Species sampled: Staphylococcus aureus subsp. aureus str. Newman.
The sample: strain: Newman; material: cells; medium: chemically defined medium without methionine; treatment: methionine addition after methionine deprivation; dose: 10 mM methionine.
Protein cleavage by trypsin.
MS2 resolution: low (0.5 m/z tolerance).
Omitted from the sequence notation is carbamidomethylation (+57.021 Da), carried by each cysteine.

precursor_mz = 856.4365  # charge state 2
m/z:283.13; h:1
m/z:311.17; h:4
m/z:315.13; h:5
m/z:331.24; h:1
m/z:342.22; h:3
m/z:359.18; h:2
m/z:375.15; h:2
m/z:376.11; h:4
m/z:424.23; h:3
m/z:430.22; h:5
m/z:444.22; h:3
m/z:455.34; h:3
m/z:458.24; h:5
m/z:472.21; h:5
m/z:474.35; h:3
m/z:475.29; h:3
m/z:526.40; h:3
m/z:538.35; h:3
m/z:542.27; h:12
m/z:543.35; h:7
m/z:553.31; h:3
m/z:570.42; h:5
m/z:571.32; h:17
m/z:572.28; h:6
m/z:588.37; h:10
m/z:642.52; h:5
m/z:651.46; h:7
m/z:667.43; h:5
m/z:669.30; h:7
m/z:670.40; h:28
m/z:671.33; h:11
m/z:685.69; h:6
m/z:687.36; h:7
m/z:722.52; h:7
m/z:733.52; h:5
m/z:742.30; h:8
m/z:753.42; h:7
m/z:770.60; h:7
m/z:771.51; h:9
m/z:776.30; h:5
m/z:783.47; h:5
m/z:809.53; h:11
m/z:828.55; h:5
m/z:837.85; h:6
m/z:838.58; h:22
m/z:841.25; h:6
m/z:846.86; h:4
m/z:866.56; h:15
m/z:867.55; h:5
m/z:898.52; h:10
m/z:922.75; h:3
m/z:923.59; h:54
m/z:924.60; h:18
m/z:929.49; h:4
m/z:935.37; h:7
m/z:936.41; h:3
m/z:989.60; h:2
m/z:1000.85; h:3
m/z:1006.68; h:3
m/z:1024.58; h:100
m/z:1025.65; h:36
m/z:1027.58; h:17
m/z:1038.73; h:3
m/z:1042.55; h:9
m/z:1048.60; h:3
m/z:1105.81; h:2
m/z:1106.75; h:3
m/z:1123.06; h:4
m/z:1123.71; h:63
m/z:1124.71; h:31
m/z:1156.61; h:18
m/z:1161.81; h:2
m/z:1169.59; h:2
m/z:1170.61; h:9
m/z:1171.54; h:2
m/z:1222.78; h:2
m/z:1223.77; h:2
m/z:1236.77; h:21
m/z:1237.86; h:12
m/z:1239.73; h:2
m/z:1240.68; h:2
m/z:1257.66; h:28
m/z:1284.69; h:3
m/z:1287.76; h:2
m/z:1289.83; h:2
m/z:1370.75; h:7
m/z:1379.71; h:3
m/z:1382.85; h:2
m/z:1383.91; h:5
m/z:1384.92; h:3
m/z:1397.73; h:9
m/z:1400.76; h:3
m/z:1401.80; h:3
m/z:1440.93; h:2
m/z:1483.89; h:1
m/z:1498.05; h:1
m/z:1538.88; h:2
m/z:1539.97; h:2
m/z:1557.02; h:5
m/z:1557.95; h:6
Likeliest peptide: EVLLTEEDIQNICK[Label:13C(6)15N(2)]
Reliability: 99%
PTMs: a heavy SILAC label on K14
Error: -0.3 ppm
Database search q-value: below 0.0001
Source protein: Hypoxanthine-guanine phosphoribosyltransferase (hpt, P65827)
Residues: 7-20
Explained peaks:
- 315.13: y2
- 342.22: b3
- 455.34: b4
- 538.35: b5-H2O
- 542.27: y4
- 667.43: b6-H2O
- 670.40: y5
- 671.33: y5 M+1
- 742.30: y12^2
- 783.47: y6
- 898.52: y7
- 929.49: b8
- 1024.58: b9-H2O
- 1025.65: b9-H2O M+1
- 1027.58: y8
- 1042.55: b9
- 1156.61: y9
- 1170.61: b10
- 1171.54: b10 M+1
- 1257.66: y10
- 1284.69: b11
- 1370.75: y11
- 1379.71: b12-H2O
- 1397.73: b12